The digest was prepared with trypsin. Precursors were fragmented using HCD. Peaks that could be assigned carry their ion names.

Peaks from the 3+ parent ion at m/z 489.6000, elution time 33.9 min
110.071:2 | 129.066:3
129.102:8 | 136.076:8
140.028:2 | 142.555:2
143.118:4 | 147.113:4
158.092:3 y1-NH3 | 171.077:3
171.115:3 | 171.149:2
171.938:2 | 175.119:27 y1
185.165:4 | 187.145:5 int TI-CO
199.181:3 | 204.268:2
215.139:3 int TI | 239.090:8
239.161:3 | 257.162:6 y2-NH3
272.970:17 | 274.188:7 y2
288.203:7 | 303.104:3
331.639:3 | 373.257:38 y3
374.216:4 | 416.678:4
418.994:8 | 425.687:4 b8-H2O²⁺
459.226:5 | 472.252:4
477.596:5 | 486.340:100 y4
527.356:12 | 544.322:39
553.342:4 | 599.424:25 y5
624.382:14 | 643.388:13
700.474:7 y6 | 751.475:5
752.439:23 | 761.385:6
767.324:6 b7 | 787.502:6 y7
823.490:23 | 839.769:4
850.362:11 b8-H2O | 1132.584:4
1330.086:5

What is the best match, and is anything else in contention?
* M[+15.9949]KTSESSTILVVR: 98%

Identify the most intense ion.
The peak at m/z 486.340 is the ion y4, which here means the last 4 residues (LVVR), charge 1+.

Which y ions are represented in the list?
y1, y2, y3, y4, y5, y6 and y7.